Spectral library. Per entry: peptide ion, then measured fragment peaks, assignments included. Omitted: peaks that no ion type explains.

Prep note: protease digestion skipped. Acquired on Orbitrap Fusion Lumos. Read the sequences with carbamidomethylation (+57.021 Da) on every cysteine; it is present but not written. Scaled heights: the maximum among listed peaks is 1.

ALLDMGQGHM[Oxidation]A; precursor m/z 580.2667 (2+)
• 110.071  0.09 <immonium H>
• 157.133  0.90 <a2>
• 185.128  0.64 <b2>
• 229.117  0.12 <int. LD>
• 237.090  0.08 <y2>
• 298.211  0.08 <b3>
• 342.201  0.07 <int. LLD>
• 367.170  0.09 <y4-64>
• 374.148  0.17 <y3>
• 413.238  0.13 <b4>
• 431.168  0.19 <y4>
• 552.250  0.14 <y6-64>
• 559.230  0.10 <y5>
• 616.248  0.62 <y6>
• 683.291  0.20 <y7-64>
• 747.287  0.55 <y7>
• 798.318  0.48 <y8-64>
• 844.300  0.11 <y8-18>
• 862.315  1.00 <y8>
• 911.400  0.49 <y9-64>
• 975.402  0.63 <y9>
Certainty: secure